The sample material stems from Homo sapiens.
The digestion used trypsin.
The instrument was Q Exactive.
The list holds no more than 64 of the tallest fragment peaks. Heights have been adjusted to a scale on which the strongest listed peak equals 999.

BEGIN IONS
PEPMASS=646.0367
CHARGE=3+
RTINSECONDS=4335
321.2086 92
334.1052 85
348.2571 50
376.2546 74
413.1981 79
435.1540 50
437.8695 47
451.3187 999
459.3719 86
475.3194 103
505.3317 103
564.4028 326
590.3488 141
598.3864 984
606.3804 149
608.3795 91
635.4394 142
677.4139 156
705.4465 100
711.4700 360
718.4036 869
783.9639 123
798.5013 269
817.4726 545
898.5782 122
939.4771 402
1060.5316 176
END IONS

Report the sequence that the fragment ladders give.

With a charge of 3+, the precursor at m/z 646.0367 amounts to 1935.088 Da as a neutral molecule.

y fragments, read from the C-terminus, starting with one water and one proton (19.018):
y1 451.3187: +432.3009 = K(+304.21)
y2 598.3864: +147.0677 = F
y3 711.4700: +113.0836 = L/I
From the last y ion to the whole peptide (MH+): 1224.63 = a gap, not read here

b series from the N-terminal end, starting value H+ (1.007):
b1 376.2546: +375.2473 = A with the terminal +304.21
b2 475.3194: +99.0648 = V
b3 590.3488: +115.0294 = D
b4 718.4036: +128.0548 = Q
b5 817.4726: +99.0690 = V

From b 817.4726, y 711.4700 and the neutral mass: 408.16 = a gap, not read here

From these steps alone: (tmtpro)-AVDQV<gap 408.16>LFK(tmtpro). Read L as L or I.

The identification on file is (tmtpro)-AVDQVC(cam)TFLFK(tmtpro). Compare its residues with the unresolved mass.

C(cam)TF accounts for the 408.16 gap (calc. 408.147).
The whole peptide comes to 1935.079 Da, against 1935.088 measured.

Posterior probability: 99%
Peaks accounted for: {"a1+": 348.26, "b1+": 376.25, "y1+": 451.32, "b2+": 475.32, "b3+": 590.35, "y2+": 598.39, "y3+": 711.47, "b4+": 718.40, "b5+": 817.47, "b7-H2O+": 1060.53}